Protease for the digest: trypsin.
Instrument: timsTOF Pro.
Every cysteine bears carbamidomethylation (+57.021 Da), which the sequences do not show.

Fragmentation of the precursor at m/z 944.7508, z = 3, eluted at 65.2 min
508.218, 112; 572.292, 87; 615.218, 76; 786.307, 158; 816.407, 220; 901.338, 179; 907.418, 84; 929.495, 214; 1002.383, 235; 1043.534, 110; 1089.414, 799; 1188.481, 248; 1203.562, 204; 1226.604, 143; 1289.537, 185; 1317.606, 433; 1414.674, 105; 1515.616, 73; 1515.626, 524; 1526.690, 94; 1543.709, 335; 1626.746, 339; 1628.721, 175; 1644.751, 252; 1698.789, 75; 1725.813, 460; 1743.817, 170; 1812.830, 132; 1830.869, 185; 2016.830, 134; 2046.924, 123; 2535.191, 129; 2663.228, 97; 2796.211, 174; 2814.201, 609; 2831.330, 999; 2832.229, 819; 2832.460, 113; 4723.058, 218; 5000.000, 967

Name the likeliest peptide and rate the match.
LGHYTLMLNCNPETVSTDYDMSDR (prob. 99%)

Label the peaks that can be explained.
y4 (508.218), y6 (786.307), b7 (816.407), y7 (901.338), b16-NH3++ (907.418), b8 (929.495), y8 (1002.383), b9 (1043.534), y9 (1089.414), y10 (1188.481), b10 (1203.562), y11 (1289.537), b11 (1317.606), b12 (1414.674), y13 (1515.626), b13-NH3 (1526.690), b13 (1543.709), b14-H2O (1626.746), b14 (1644.751), b15-H2O (1725.813), b15 (1743.817), b16-H2O (1812.830), b16 (1830.869), y17 (2016.830), b18 (2046.924), prec (2832.229)

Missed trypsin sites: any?
None.

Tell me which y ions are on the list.
y4, y6, y7, y8, y9, y10, y11, y13 and y17.